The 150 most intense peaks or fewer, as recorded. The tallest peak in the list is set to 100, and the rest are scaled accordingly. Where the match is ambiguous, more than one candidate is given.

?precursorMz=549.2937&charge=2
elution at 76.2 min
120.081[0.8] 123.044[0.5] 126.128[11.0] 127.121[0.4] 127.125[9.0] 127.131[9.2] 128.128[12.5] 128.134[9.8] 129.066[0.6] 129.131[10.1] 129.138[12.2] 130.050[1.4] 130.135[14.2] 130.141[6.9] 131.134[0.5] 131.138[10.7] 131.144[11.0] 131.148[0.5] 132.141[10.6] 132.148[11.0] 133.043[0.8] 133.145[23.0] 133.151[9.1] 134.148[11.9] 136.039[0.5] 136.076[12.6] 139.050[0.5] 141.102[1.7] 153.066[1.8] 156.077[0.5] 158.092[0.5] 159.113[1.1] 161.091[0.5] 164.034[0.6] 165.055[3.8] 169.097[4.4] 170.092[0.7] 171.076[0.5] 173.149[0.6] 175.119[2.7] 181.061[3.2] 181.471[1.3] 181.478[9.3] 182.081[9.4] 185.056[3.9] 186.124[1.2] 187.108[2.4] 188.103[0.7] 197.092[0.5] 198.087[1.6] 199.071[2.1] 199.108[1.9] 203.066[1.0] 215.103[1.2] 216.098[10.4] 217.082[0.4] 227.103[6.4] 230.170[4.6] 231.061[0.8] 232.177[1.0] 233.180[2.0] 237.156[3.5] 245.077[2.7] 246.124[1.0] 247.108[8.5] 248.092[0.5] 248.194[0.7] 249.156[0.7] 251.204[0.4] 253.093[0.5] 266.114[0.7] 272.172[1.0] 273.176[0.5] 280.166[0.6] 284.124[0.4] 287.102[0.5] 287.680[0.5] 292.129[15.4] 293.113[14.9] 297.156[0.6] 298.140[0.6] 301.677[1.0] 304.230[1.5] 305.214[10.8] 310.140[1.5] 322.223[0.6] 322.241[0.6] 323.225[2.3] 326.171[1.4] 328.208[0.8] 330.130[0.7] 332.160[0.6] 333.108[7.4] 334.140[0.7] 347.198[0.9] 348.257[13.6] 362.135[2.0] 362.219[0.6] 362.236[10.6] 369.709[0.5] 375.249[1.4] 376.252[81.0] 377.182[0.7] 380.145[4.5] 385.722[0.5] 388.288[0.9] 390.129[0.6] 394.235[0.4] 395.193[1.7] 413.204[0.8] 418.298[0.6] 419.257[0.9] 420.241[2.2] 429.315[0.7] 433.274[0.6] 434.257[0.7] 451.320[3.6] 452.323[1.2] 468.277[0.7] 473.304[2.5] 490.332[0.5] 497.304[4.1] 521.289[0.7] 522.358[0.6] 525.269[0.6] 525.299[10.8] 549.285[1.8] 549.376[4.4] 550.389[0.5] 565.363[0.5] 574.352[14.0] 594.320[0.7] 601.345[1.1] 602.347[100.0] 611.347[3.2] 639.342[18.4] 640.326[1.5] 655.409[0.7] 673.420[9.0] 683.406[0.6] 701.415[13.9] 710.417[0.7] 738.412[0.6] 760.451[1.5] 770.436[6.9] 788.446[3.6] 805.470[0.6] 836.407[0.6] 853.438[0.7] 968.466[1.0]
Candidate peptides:
1. (+304.21)-APEVSQY	confident, 99%
PTMs: a TMTpro tag on the N-terminus; Precursor error: +0.3 ppm; Backbone bonds with an ion: 6 of 6; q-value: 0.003; Observed mass: 1096.573 Da; Order taken from the database: none
Peak identities:
y1	182.081
y2	310.140
b1	376.252
b2	473.304
b3	602.347
b4	701.415
b5	788.446
y2-H2O	292.129
y2-NH3	293.113
y3-NH3	380.145
b4-H2O	683.406
b5-H2O	770.436
a1	348.257
a3	574.352
a4	673.420
a5	760.451
int VS-CO	159.113
int VS-H2O	169.097
int VS	187.108
int SQ-CO	188.103
int SQ-H2O	198.087
int PE-CO	199.108
int SQ	216.098
int PE	227.103
int PEV	326.171
int PEVS	413.204
Imm-Y	136.076
intact tag	305.214
tag reporter	126.128
tag reporter	127.121
tag reporter	127.125
tag reporter	127.131
tag reporter	128.128
tag reporter	128.134
tag reporter	129.131
tag reporter	129.138
tag reporter	130.135
tag reporter	130.141
tag reporter	131.134
tag reporter	131.138
tag reporter	131.144
tag reporter	131.148
tag reporter	132.141
tag reporter	132.148
tag reporter	133.145
tag reporter	133.151
tag reporter	134.148

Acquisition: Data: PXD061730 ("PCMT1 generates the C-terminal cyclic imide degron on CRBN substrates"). Species in the dataset: Homo sapiens and Mus musculus. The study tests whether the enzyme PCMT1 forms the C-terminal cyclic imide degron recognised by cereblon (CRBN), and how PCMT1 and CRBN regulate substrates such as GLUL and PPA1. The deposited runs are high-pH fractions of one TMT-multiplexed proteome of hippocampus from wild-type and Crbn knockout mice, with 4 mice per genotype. The sample: run type: fraction series; material: hippocampus; tmt channels: wild type and Crbn knockout mice (4 each); fraction: 10. Proteolysis was carried out with trypsin. Fragmentation: HCD; instrument: Orbitrap Eclipse.